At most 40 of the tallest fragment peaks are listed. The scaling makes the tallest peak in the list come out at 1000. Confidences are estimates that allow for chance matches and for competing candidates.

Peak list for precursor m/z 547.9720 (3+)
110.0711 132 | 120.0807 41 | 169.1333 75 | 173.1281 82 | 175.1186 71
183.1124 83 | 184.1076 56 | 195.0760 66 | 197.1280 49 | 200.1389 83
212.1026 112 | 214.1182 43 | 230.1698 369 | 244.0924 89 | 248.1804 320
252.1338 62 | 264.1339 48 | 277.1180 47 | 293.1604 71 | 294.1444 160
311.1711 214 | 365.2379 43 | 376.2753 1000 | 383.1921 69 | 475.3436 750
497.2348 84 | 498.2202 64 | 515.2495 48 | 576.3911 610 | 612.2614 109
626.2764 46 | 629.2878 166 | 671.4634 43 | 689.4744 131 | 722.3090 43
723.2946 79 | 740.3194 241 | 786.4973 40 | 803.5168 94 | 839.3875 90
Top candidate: NPVGEDQVNLTVK[TMT6plex] [0.99]
Mods: a TMT 6/10/11-plex tag on K13
Monoisotopic mass: 1640.8936 Da
Intensity explained: 80%
Backbone bonds with an ion: 10 of 12
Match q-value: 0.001
Precursor neutral mass: 1640.894 Da
Residues whose order the peaks leave open: N1-P2, G4-E5
Assigned peaks: 376.28 -> y1; 475.34 -> y2; 576.39 -> y3; 689.47 -> y4; 803.52 -> y5; 212.10 -> b2; 311.17 -> b3; 497.23 -> b5; 612.26 -> b6; 740.32 -> b7; 839.39 -> b8; 671.46 -> y4-H2O; 786.50 -> y5-NH3; 195.08 -> b2-NH3; 293.16 -> b3-H2O; 294.14 -> b3-NH3; 722.31 -> b7-H2O; 723.29 -> b7-NH3; 184.11 -> a2; 169.13 -> int. PV-CO; 197.13 -> int. PV; 214.12 -> int. VN; 244.09 -> int. DQ; 383.19 -> int. PVGE; 498.22 -> int. PVGED; 626.28 -> int. PVGEDQ; 230.17 -> intact tag

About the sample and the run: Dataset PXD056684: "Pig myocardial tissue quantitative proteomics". The sample analysed here came from Sus scrofa domesticus. Experimental condition: strain: Large White; material: myocardial tissue. Digestion enzyme: trypsin. Peptides were fragmented with HCD and the spectra were recorded on Orbitrap Fusion.